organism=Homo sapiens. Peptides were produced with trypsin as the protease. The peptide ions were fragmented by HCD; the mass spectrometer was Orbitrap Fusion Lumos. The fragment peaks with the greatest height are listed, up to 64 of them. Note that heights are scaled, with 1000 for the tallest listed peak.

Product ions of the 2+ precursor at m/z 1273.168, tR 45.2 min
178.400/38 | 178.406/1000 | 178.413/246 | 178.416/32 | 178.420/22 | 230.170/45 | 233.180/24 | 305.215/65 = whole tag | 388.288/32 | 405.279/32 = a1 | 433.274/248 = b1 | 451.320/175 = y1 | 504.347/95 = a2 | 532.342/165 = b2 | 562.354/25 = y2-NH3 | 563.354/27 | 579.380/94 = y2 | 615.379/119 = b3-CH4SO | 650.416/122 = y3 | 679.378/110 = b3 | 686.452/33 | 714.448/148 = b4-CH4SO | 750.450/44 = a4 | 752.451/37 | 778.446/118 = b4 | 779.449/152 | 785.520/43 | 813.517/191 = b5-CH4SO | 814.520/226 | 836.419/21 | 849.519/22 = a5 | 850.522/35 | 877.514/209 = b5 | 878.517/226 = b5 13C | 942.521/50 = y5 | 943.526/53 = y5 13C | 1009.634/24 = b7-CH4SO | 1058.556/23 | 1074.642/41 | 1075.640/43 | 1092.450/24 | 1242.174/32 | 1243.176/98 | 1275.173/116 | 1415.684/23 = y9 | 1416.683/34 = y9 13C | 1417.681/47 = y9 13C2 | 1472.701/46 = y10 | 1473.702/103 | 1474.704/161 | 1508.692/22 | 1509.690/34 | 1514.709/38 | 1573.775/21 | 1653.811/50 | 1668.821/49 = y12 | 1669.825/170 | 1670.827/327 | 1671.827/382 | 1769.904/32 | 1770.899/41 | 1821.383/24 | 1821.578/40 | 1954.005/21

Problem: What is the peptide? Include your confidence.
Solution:
- [TMTpro]-QVM[Oxidation]VVPVGPTC[Carbamidomethyl]DEYAQK[TMTpro], 0.99

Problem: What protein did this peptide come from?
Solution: Threonine--tRNA ligase 1, cytoplasmic (TARS1, P26639), residues 620 to 636.

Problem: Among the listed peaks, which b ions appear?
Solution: b1, b2, b3, b4 and b5.

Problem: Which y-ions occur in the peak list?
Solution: y1, y2, y3, y5, y9, y10 and y12.

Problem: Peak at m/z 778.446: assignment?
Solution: The identity of the m/z 778.446 peak is b4: the first 4 residues (QVMV), charge 1+.